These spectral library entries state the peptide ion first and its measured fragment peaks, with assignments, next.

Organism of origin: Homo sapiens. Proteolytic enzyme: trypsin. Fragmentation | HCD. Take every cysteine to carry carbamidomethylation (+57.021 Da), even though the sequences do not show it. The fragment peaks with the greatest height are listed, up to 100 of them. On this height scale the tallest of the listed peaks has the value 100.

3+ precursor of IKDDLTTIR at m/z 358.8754
120.081 6
129.102 24
130.065 1
130.086 6
136.076 6
142.122 3
143.118 4
147.113 5
156.113 3
157.043 12
157.097 2
157.133 4
158.092 5 y1-NH3
159.092 2
169.134 2
171.113 2
173.129 1
175.119 30 y1
183.112 2
185.128 3
185.164 3
187.144 10
197.129 3
197.165 3
199.181 2
201.123 4
203.103 1
207.114 2
214.634 3
215.138 5
226.119 3
227.643 2
229.118 2
231.061 5
236.624 7 b4++
242.186 4 b2
244.129 3
251.150 4
253.137 21
254.113 1
260.196 2
270.653 3
271.177 6 y2-NH3
272.125 2
272.173 2
276.165 2
279.169 4
288.203 23 y2
293.221 3
307.180 2
323.141 3
326.214 2
341.153 100
342.129 2
344.144 2 int. DDL
345.223 5
357.213 4 b3
371.242 3 y3-H2O
372.226 1 y3-NH3
375.214 2
385.207 2 b7-H2O++
387.152 6
389.250 58 y3
413.224 2
414.213 1
417.246 4
426.235 2
427.220 5
428.265 3
444.245 8 a4
446.272 3
454.227 2 b4-H2O
454.280 11
455.277 2
463.257 1
463.755 3
472.236 17 b4
472.760 2 y8-NH3++
481.272 2 y8++
490.298 28 y4
500.230 4
504.257 4
527.277 2
528.269 4
530.328 2
531.332 3
545.290 1
547.300 2
555.275 3
557.327 3
567.361 2
573.285 2
585.372 4 y5-H2O
603.317 2
603.382 2 y5
700.399 3 y6-H2O
718.406 2 y6
797.408 2
815.425 6 y7-H2O
833.433 4 y7
Est. probability: 99%

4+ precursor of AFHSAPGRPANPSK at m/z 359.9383
101.071 6
110.071 100 H immonium
112.087 7 R-NH3 immonium
115.086 6
116.070 6
120.080 25 F immonium
129.102 30 y1-H2O
130.086 15 y1-NH3
131.117 5
137.116 6
138.065 3
147.112 25 y1
155.126 4
157.096 7 y3-H2O++
158.091 4
166.060 7
166.101 8 y3++
175.118 19
183.148 15
185.091 5
185.126 9
185.164 5
197.127 10
199.179 5
206.096 5
207.086 5
208.107 4
212.607 9
215.138 5
221.102 5
225.097 5
234.143 12 y2
234.619 10
237.641 10
242.147 5
243.625 25
254.159 5
257.138 4
266.123 3
268.106 6
283.162 3
285.133 15
288.646 5
296.170 44
297.159 8
305.133 5
308.504 7 y9+++
319.163 5
328.168 80
331.195 16 y3
338.158 7 b3-H2O
355.444 5
356.169 11 b3
366.690 3
369.222 15
371.238 5
372.164 5 int. FHS
379.230 12
400.877 6
406.880 11 y12+++
413.727 11 y8++
415.206 3 a4
418.187 11
418.203 6
425.191 9 b4-H2O
434.190 3
435.236 3
436.227 13
441.232 8
443.201 10 b4
443.228 19
444.735 5
449.745 5
452.201 5
454.274 15
455.903 5 y13+++
460.274 6
462.253 26 y9++
473.212 4
473.704 9
479.269 5 int. PGRPA
482.217 6
482.718 7
488.270 9
496.227 6 b5-H2O
496.260 6
496.754 5 b10++
498.278 11
510.275 3
514.238 6 b5
518.274 14
536.796 4
541.287 7 y11++
564.284 6
579.357 4
582.282 9
589.365 8
593.311 27 int. PGRPAN
751.379 7
777.393 5
Est. probability: 99%